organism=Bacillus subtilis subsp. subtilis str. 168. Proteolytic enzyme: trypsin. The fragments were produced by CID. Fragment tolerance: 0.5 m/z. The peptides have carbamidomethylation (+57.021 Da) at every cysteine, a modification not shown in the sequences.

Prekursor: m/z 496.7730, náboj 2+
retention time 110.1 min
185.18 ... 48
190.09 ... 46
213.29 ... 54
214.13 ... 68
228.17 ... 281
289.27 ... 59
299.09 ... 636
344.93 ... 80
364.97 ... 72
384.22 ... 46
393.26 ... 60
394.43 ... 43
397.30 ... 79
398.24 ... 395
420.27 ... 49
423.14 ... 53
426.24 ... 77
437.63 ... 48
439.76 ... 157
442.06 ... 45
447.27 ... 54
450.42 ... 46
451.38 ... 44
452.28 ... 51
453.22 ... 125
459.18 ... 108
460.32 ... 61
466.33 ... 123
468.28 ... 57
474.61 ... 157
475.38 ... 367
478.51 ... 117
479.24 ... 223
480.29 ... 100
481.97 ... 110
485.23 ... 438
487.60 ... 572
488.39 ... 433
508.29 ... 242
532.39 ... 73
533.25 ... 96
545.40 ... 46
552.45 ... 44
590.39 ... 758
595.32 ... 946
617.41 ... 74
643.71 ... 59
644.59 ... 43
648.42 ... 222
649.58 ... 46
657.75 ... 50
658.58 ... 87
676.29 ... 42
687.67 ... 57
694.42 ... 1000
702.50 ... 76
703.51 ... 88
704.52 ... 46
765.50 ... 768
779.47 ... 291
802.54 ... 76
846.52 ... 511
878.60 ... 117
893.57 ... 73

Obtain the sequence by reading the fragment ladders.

The precursor ion (m/z 496.7730, charge 2+) has a neutral mass of 991.531 Da.

From the C-terminus, the y series, with water plus one proton (19.018) as its origin:
y ion 393.26: +374.24 = unidentified residues
y ion 508.29: +115.03 = D
y ion 595.32: +87.03 = S
y ion 694.42: +99.10 = V
y ion 765.50: +71.08 = A
y ion 878.60: +113.10 = L/I
From the end of the y ladder to the whole peptide (MH+): 113.94 = a gap consistent with N, or G + G

With a proton (1.007) as the starting point, the b ladder from the N-terminus reads:
b2 228.17: +227.16 = possibly A + R, or K/Q + V, or L/I + N
b3 299.09: +70.92 = A
b4 398.24: +99.15 = V
b5 485.23: +86.99 = S
b ion 846.52: +361.29 = unidentified residues
Gap between the last b ion and the whole peptide (MH+, less water): 128.01 = K/Q

Across the two ladders, b 846.52 to the complement of y 393.26: 246.23 = possibly D + M, or F + V, or M(+15.99) + V

Combined: [113.94 Da]LAVSD[246.23 Da](K/Q). These steps give only the mass of each gap. Leu and Ile weigh the same, so both are written L.

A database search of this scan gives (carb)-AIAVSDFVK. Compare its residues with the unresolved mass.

Gap 113.94 -> (carb)-A (114.043)
Gap 246.23 -> FV (246.137)
Peptide mass: 991.534 Da (calculated).

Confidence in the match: strong
Peak assignments:
694.42,y6
595.32,y5
765.50,y7
299.09,b3
487.60,parent-H2O++
846.52,b8
485.23,b5
398.24,b4
228.17,b2
508.29,y4
439.76,y8++
878.60,y8
393.26,y3
676.29,y6-H2O